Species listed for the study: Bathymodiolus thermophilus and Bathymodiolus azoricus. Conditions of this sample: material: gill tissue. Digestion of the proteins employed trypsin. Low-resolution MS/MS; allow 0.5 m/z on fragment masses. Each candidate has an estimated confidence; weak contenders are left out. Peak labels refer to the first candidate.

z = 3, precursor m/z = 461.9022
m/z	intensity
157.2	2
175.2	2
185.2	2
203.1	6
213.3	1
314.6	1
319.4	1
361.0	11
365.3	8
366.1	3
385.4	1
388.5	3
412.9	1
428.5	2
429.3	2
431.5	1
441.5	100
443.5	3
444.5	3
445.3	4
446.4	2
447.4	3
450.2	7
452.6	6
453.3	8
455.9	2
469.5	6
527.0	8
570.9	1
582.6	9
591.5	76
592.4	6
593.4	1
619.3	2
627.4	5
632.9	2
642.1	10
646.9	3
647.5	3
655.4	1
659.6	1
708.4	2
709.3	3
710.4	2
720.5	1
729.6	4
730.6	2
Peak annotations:
ion	m/z
a2	175.2
b2-H2O	185.2
b2	203.1
y7^2	365.3
b4-H2O	429.3
b4	447.4
y9^2	469.5
y10^2	527.0
y11-H2O^2	582.6
y11^2	591.5
y12^2	642.1
y7	729.6
y7 13C	730.6
Rank 1: TTEDAHPGVVMVK - 98%
Chemical formula: C59H98N16O20S; Calculated mass: 1382.6864 Da; Share of listed intensity explained: 41%; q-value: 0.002; Precursor neutral mass: 1382.685 Da; Order not shown by the fragments: A5-H6, P7-K13